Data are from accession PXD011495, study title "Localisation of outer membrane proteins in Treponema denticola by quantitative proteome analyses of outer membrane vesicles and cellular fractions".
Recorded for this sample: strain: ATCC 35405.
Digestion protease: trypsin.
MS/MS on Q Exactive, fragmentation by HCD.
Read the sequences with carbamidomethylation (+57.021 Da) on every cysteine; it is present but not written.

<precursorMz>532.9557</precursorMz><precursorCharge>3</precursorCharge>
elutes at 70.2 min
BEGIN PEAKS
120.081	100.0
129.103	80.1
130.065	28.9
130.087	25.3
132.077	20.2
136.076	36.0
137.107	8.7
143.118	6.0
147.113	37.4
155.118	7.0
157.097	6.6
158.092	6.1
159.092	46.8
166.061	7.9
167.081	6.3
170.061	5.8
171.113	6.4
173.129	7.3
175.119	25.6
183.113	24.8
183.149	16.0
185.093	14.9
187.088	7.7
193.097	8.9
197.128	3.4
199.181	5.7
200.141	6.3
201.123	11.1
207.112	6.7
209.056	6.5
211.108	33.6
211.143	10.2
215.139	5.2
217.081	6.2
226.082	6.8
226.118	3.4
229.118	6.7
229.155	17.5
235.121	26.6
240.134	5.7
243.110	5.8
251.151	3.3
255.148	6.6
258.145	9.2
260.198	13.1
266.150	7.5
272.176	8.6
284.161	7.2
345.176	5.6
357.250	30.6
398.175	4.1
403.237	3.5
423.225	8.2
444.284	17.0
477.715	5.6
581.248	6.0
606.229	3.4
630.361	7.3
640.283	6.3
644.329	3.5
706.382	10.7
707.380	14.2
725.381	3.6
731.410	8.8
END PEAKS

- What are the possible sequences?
  NQPHYILTWSPLK
Confidence: 99%
Other candidates: none close

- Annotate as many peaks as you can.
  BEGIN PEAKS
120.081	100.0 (?)
129.103	80.1 (y1-H2O)
130.065	28.9 (?)
130.087	25.3 (y1-NH3)
132.077	20.2 (?)
136.076	36.0 (immonium Y)
137.107	8.7 (?)
143.118	6.0 (?)
147.113	37.4 (y1)
155.118	7.0 (?)
157.097	6.6 (?)
158.092	6.1 (?)
159.092	46.8 (immonium W)
166.061	7.9 (?)
167.081	6.3 (?)
170.061	5.8 (?)
171.113	6.4 (?)
173.129	7.3 (?)
175.119	25.6 (?)
183.113	24.8 (?)
183.149	16.0 (?)
185.093	14.9 (?)
187.088	7.7 (?)
193.097	8.9 (?)
197.128	3.4 (?)
199.181	5.7 (?)
200.141	6.3 (?)
201.123	11.1 (?)
207.112	6.7 (?)
209.056	6.5 (?)
211.108	33.6 (?)
211.143	10.2 (?)
215.139	5.2 (?)
217.081	6.2 (?)
226.082	6.8 (b2-NH3)
226.118	3.4 (?)
229.118	6.7 (?)
229.155	17.5 (?)
235.121	26.6 (?)
240.134	5.7 (?)
243.110	5.8 (b2)
251.151	3.3 (?)
255.148	6.6 (?)
258.145	9.2 (?)
260.198	13.1 (y2)
266.150	7.5 (?)
272.176	8.6 (?)
284.161	7.2 (?)
345.176	5.6 (?)
357.250	30.6 (y3)
398.175	4.1 (?)
403.237	3.5 (?)
423.225	8.2 (?)
444.284	17.0 (y4)
477.715	5.6 (?)
581.248	6.0 (?)
606.229	3.4 (?)
630.361	7.3 (y5)
640.283	6.3 (b5)
644.329	3.5 (?)
706.382	10.7 (?)
707.380	14.2 (?)
725.381	3.6 (?)
731.410	8.8 (y6)
END PEAKS